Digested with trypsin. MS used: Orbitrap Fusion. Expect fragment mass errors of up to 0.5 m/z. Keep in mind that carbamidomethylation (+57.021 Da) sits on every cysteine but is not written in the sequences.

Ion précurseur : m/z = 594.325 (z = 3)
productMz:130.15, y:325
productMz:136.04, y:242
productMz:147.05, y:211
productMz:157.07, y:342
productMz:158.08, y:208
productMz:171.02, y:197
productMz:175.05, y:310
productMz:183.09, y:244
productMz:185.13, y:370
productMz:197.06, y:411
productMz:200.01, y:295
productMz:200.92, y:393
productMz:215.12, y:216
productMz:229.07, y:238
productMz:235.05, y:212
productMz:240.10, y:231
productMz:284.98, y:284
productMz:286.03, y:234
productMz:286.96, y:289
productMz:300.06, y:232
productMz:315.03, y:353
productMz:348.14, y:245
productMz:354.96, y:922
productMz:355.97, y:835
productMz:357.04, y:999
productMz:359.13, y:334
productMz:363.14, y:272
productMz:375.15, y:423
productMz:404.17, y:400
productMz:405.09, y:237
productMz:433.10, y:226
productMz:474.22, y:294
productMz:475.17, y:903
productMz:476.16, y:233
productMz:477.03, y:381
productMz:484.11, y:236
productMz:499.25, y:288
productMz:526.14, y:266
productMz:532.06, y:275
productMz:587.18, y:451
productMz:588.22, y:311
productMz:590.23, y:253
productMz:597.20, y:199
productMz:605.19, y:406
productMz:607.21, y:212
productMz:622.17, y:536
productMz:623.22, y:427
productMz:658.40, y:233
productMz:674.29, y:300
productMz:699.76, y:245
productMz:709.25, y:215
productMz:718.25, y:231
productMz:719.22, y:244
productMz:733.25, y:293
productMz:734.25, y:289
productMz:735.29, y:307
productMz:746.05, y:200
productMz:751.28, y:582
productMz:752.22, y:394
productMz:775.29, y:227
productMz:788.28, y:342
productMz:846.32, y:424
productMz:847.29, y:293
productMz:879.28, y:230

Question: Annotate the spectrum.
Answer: y1 +K at 147.05; y3 +EV at 375.15; y4 +V at 474.22; y5 +L at 587.18; y6 +S at 674.29; y7 +N at 788.28; y9++ +QF at 532.06; b3 +IPH at 348.14; b5 +LE at 590.23; b6 +Q at 718.25; b7 +Q at 846.32; y2-NH3 at 229.07; a2 at 183.09; b7 isotope at 847.29

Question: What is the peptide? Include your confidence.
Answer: IPHLEQQFNSLVEVK (99%)

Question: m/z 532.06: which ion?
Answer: Ion: y9++. m/z: 532.06. Corresponds to the last 9 residues (QFNSLVEVK), charge 2+.

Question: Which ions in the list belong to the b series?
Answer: b3, b5, b6 and b7.